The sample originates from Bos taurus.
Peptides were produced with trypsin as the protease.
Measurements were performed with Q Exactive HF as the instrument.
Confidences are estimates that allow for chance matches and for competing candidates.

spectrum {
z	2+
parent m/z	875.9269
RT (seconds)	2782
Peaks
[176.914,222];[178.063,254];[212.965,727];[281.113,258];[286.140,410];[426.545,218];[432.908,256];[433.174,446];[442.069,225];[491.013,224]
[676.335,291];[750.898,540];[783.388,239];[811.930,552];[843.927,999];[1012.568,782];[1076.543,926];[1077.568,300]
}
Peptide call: ADVM(ox)LEPFRPGVM(ox)EK
Posterior probability: 0.90
Could also be: nothing close
PTMs: oxidation on M4 and oxidation on M13
Theoretical neutral mass: 1749.8430 Da
Mass error: -2.1 ppm
Intensity explained: 39%
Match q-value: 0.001
Precursor neutral mass: 1749.839 Da
Explained peaks: 286.14 b3+ | 433.17 b4+ | 676.34 y6+ | 843.93 precursor-CH4SO++ | 1076.54 y9+